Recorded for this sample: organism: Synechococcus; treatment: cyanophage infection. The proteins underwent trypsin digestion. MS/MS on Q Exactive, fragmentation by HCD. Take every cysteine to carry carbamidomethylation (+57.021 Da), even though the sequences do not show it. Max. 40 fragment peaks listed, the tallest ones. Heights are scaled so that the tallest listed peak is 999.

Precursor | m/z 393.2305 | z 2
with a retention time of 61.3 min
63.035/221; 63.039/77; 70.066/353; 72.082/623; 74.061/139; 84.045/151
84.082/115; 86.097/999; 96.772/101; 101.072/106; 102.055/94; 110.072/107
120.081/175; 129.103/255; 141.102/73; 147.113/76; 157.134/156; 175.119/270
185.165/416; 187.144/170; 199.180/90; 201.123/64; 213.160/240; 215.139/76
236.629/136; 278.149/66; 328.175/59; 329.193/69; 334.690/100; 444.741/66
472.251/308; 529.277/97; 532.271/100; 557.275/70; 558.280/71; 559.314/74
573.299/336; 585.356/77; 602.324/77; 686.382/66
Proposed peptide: VLTPARE (prob. 80%)
Neutral mass: 784.446 Da
Peak annotations: 70.07 [P immonium], 72.08 [V immonium], 74.06 [T immonium], 84.05 [E-H2O immonium], 86.10 [L/I immonium], 102.06 [E immonium], 185.17 [a2], 187.14 [int(LT-CO)], 213.16 [b2], 215.14 [int(LT)], 236.63 [y4^2+], 278.15 [y5-H2O^2+], 334.69 [y6-H2O^2+], 472.25 [y4], 573.30 [y5], 686.38 [y6]